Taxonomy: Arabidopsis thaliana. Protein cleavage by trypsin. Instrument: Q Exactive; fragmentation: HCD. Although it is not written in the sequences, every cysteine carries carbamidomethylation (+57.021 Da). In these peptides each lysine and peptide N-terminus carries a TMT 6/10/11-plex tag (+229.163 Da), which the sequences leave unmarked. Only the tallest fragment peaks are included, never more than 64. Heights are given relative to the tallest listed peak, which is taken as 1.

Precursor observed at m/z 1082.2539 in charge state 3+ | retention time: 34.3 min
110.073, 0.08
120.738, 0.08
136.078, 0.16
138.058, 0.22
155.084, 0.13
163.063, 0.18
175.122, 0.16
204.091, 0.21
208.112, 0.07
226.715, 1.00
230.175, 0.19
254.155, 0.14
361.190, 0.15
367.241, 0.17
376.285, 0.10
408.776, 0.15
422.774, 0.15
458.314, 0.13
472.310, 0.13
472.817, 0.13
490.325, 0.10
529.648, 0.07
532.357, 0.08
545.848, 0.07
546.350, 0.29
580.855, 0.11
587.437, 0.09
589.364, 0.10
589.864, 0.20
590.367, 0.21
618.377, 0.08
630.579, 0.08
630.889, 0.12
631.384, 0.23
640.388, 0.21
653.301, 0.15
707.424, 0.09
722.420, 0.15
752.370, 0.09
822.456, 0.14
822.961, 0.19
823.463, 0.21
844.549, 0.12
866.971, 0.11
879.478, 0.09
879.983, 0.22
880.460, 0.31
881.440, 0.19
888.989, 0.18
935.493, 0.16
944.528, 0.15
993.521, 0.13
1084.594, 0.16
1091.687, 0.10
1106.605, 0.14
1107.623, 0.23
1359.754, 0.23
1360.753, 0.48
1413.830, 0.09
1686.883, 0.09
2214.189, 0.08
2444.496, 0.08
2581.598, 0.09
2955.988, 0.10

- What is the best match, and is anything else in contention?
  1. KEQVFSTYSDNQPGVLIQVYEGER (99%)

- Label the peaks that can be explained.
  136.078 -> immonium Y; 175.122 -> y1; 230.175 -> intact tag; 254.155 -> internal PGV; 361.190 -> y3; 367.241 -> internal PGVL; 422.774 -> b3^2+; 472.310 -> b4^2+; 472.817 -> b4^2+ iso1; 545.848 -> b5^2+; 580.855 -> b6-NH3^2+; 587.437 -> b1; 589.364 -> b6^2+; 630.889 -> b7-H2O^2+; 631.384 -> b7-NH3^2+; 653.301 -> y5; 752.370 -> y6; 822.456 -> b10^2+; 822.961 -> b10^2+ iso1; 823.463 -> b10^2+ iso2; 844.549 -> b3; 879.478 -> b11^2+; 993.521 -> y8; 1106.605 -> y9; 1359.754 -> y12

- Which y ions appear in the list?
  y1, y3, y5, y6, y8, y9 and y12.

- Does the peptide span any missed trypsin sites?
  Yes; the enzyme missed 1, after K1.

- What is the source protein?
  Heat shock 70 kDa protein 3 (HSP70-3, O65719), residues 430 to 453 (other genes whose proteins hold it: 1).